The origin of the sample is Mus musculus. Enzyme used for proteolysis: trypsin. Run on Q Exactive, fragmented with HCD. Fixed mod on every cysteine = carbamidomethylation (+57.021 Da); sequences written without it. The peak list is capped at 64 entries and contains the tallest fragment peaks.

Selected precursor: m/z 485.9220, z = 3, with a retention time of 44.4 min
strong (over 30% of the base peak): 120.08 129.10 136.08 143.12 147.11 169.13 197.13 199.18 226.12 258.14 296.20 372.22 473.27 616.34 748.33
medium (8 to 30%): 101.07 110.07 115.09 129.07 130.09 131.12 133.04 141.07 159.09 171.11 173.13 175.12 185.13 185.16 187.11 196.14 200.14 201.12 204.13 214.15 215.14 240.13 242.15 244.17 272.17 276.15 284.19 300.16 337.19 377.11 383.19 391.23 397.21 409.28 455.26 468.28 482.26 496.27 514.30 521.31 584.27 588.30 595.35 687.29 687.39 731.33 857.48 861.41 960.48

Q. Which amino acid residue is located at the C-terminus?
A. K, lysine.

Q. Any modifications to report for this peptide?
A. No modification to report.

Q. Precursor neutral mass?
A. Taking the proton mass 1.00728 off the m/z and then multiplying by 3 gives 1454.744 Da.

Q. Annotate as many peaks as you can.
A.
101.07 Imm-Q
129.10 y1-H2O
130.09 y1-NH3
133.04 Imm-C(cam)
147.11 y1
258.14 y2-NH3
296.20 internal PVV
300.16 b3
372.22 y3
377.11 internal CDT
397.21 b4
409.28 internal IPVV
455.26 y4-H2O
468.28 a5
473.27 y4
496.27 b5
588.30 y5
595.35 b6
748.33 y6
861.41 y7
960.48 y8

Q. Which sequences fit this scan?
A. ADIPVVICDTPQK
Assignment confidence: very high, 98%
Runners-up: none

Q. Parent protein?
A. Long-chain-fatty-acid--CoA ligase 5 (Acsl5, Q8JZR0), residues 178 to 190.

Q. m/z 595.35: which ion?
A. m/z 595.35 is assigned as b6, that is, the first 6 residues (ADIPVV), charge 1+.

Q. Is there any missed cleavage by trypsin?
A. No, none.